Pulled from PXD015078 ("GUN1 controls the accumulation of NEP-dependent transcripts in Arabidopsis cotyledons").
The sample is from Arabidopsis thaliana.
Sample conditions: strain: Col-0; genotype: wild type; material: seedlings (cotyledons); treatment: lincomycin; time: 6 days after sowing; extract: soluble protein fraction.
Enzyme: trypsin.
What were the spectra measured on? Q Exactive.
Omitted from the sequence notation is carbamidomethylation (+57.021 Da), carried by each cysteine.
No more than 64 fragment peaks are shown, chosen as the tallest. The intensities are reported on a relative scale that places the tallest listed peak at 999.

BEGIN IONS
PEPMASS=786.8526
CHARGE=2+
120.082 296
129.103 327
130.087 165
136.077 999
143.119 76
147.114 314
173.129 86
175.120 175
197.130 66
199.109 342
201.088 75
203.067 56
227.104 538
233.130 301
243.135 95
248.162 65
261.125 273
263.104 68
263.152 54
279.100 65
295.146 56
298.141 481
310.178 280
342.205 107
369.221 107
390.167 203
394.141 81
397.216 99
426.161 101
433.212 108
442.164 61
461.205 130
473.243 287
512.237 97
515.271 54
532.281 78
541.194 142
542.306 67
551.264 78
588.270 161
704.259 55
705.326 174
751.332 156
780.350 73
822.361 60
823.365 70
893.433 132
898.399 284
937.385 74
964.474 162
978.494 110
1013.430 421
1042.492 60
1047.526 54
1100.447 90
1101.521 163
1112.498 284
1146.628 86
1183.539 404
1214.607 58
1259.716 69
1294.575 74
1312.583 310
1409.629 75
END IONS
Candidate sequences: {"YPEAVDFYDYYK": "99%"}
Molecular formula: C77H97N13O23; Theoretical neutral mass: 1571.6820 Da; Precursor error: +5.5 ppm; Order not shown by the fragments: none
Fragment matches: 120.082 imm. F, 129.103 y1-H2O, 130.087 y1-NH3, 136.077 imm. Y, 147.114 y1, 199.109 internal-PE-CO, 201.088 internal-EA, 227.104 internal-PE, 233.130 a2, 261.125 b2, 263.104 internal-DF, 279.100 internal-YD, 298.141 internal-PEA, 310.178 y2, 390.167 b3, 433.212 a4, 442.164 internal-YDY, 461.205 b4, 473.243 y3, 512.237 internal-PEAVD, 541.194 internal-DFYD, 588.270 y4, 705.326 y11++, 751.332 y5, 822.361 b7, 898.399 y6, 1013.430 y7, 1100.447 b9, 1112.498 y8, 1183.539 y9, 1294.575 y10-H2O, 1312.583 y10, 1409.629 y11